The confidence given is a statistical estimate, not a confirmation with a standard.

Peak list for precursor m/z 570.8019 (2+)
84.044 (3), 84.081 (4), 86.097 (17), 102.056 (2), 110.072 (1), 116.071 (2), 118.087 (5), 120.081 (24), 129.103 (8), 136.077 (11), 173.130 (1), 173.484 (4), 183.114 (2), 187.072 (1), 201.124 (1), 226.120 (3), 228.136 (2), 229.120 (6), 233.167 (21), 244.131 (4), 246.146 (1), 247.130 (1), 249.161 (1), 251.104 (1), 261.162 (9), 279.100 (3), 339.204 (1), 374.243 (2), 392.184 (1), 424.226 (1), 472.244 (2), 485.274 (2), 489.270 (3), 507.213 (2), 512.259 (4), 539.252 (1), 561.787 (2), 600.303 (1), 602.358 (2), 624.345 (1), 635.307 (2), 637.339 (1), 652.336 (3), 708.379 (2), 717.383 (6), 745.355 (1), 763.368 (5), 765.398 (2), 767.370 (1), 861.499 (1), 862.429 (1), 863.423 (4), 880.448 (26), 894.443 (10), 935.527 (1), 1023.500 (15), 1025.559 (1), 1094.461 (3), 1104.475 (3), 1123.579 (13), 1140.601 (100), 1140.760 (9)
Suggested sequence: FLYDLDKQV (confidence 99%)
Calculated monoisotopic mass: 1139.5863 Da
Error: +2.6 ppm
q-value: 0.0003
Source protein: Rho family-interacting cell polarization regulator 1 (RIPOR1, Q6ZS17)
Location: 118-126
Order taken from the database: F1-L2
Peak labels:
precursor+: 1140.601
y7+: 880.448
immonium F: 120.081
a2+: 233.167
immonium L/I: 86.097
immonium Y: 136.077
b2+: 261.162
y2-NH3+: 229.120
y6+: 717.383
y1+: 118.087
immonium K-NH3: 84.081
b8++: 512.259
y7-NH3+: 863.423
int DK: 244.131
y4+: 489.270
int YD: 279.100
immonium Q-NH3: 84.044
b5+: 652.336
int YDLD: 507.213
y3+: 374.243
y5+: 602.358
y2-H2O+: 228.136
y4-NH3+: 472.244
int LDKQ: 485.274
b3+: 424.226
y2+: 246.146
y7-H2O+: 862.429
int LYD: 392.184
a5+: 624.345
b6+: 767.370
b4+: 539.252
int YD-CO: 251.104
Probable co-eluting peptide: KVFDFAGEEV/2 at m/z 570.78, with y2+ 247.130, b5+ 637.339, b6+ 708.379, b7+ 765.398, b8+ 894.443

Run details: The sample was obtained from Homo sapiens. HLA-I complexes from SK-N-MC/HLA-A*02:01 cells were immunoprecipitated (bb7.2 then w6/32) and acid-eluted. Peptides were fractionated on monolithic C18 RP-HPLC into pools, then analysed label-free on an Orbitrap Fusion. Sample conditions: run type: fraction series; strain: SK-N-MC expressing HLA-A*02:01; material: cells; health: Ewing sarcoma; treatment: untreated; extract: HLA class I peptides (bb7.2 immunoprecipitation); fraction: 3. These peptides were analyzed without prior protease digestion. Data were collected on Orbitrap Fusion.